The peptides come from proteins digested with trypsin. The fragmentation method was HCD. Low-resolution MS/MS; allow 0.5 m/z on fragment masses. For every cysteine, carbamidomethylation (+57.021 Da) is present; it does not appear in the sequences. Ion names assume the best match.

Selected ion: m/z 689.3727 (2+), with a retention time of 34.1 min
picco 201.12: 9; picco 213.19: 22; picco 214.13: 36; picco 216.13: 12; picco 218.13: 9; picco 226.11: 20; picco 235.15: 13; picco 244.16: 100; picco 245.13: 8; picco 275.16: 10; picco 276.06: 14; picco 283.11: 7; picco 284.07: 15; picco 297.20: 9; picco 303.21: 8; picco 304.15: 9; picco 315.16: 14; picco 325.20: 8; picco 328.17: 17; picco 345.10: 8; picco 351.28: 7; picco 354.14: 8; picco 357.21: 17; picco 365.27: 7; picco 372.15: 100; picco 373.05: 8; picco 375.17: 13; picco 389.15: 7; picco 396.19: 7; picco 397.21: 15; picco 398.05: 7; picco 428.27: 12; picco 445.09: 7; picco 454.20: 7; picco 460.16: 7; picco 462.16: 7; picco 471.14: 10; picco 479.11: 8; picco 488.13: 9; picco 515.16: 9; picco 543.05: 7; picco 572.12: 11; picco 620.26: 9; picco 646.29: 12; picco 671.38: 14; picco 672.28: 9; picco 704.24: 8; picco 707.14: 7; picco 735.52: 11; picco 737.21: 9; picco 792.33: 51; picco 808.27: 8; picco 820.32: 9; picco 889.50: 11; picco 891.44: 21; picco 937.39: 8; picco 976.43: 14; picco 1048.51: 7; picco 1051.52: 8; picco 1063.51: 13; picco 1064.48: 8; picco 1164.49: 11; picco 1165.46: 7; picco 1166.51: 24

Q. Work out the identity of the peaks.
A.
y2 244.16
y3 357.21
y4 428.27
y8 889.50
y9 976.43
y10 1063.51
y11 1164.49
b2 214.13
b3 315.16
y2-H2O 226.11
b3-H2O 297.20
b5-H2O 471.14
b8-NH3 820.32
a7 646.29
y10 13C 1064.48
y11 13C 1165.46

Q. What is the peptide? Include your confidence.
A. VNTSSGQYIAIPK [firm, 99%]

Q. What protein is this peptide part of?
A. Uncharacterized protein YcxB (ycxB, Q08793), residues 141 to 153.

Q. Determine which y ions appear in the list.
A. y2, y3, y4, y8, y9, y10 and y11.